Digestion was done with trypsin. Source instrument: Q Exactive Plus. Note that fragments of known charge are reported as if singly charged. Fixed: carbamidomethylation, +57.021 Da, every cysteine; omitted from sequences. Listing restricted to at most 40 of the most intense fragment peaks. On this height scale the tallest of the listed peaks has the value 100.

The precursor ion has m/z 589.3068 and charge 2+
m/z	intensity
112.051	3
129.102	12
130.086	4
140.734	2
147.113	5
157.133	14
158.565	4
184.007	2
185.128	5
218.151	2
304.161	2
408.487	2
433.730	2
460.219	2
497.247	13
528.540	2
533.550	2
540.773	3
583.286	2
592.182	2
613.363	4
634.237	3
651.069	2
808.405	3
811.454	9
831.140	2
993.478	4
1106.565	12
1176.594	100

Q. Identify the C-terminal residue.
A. Lysine, i.e. K.

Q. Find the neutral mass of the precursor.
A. First m/z − 1.00728, then × 2: 1176.599 Da.

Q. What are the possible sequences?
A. ALGQMKEMAAK (prob. 0.99)

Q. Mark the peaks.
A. {"a2+": 157.133, "y9++": 497.247, "y1-H2O+": 129.102, "y10+": 1106.565, "b2+": 185.128, "y1+": 147.113, "y1-NH3+": 130.086, "y9+": 993.478, "y7+": 808.405, "y2+": 218.151, "y8-NH3++": 460.219}